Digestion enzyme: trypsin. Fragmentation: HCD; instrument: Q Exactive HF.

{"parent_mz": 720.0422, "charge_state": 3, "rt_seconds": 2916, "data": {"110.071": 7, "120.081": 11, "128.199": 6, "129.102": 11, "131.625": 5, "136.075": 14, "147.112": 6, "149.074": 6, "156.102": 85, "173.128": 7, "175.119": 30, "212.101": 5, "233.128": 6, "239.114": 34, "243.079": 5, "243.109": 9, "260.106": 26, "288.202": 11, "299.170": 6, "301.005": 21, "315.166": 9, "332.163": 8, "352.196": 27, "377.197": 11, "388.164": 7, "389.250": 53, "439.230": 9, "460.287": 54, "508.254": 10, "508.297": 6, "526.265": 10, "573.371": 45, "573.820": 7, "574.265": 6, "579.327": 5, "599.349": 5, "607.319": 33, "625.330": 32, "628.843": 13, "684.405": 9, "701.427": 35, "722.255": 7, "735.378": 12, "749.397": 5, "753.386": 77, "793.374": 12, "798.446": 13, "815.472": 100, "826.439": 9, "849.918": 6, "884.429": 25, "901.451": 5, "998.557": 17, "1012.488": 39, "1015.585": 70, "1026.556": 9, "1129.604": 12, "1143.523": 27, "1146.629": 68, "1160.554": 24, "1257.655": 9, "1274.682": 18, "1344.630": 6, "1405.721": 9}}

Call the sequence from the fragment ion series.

From precursor m/z 720.0422 and charge 3+, the neutral mass comes to 2157.105 Da.

The y series goes from the C-terminus, and its starting value is water plus a proton (19.018):
y1 175.119: +156.101 = R
y2 288.202: +113.083 = L/I
y3 389.250: +101.048 = T
y4 460.287: +71.037 = A
y5 573.371: +113.084 = L/I
y6 701.427: +128.056 = Q
y7 815.472: +114.045 = N
y? 1015.585: +200.113 = possibly L/I + S, or T + V (order not shown)
y? 1146.629: +131.044 = M
y? 1274.682: +128.053 = Q
y? 1405.721: +131.039 = M
From the last y ion to the intact peptide (MH+): 752.39 = an unread stretch

We read the b series from the N-terminus, starting from a proton (1.007):
b2 239.114: +238.107 = possibly H + T (order not shown)
b3 352.196: +113.082 = L/I
b4 439.230: +87.034 = S
b5 526.265: +87.035 = S
b6 625.330: +99.065 = V
b7 753.386: +128.056 = Q
b8 884.429: +131.043 = M
b9 1012.488: +128.059 = Q
b10 1143.523: +131.035 = M

Combined: (238.107 Da)LSSVQMQM(200.113 Da)NQLATLR. These steps give only the mass of each gap. L stands for leucine or isoleucine, which have the same mass.

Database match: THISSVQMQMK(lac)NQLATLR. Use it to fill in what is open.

238.107 Da is TH, whose residues add up to 238.107.
200.113 Da is K(lac), whose residues add up to 200.116.
The peptide's calculated mass is 2157.103 Da.

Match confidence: fairly confident, 90%
Fragment assignments: 110.071 -> imm(H), 175.119 -> y1, 239.114 -> b2, 243.109 -> internal NQ, 260.106 -> internal QM, 288.202 -> y2, 315.166 -> internal K(lac)N, 332.163 -> internal MK(lac), 352.196 -> b3, 377.197 -> b7++, 388.164 -> internal QMQ, 389.250 -> y3, 439.230 -> b4, 460.287 -> y4, 508.254 -> b5-H2O, 508.297 -> y8++, 526.265 -> b5, 573.371 -> y5, 573.820 -> y9++, 574.265 -> internal QMK(lac)N, 607.319 -> b6-H2O, 625.330 -> b6, 628.843 -> y10-H2O++, 684.405 -> y6-NH3, 701.427 -> y6, 735.378 -> b7-H2O, 753.386 -> b7, 793.374 -> b13++, 798.446 -> y7-NH3, 815.472 -> y7, 849.918 -> b14++, 884.429 -> b8, 998.557 -> y8-NH3, 1012.488 -> b9, 1015.585 -> y8, 1129.604 -> y9-NH3, 1143.523 -> b10, 1146.629 -> y9, 1257.655 -> y10-NH3, 1274.682 -> y10, 1405.721 -> y11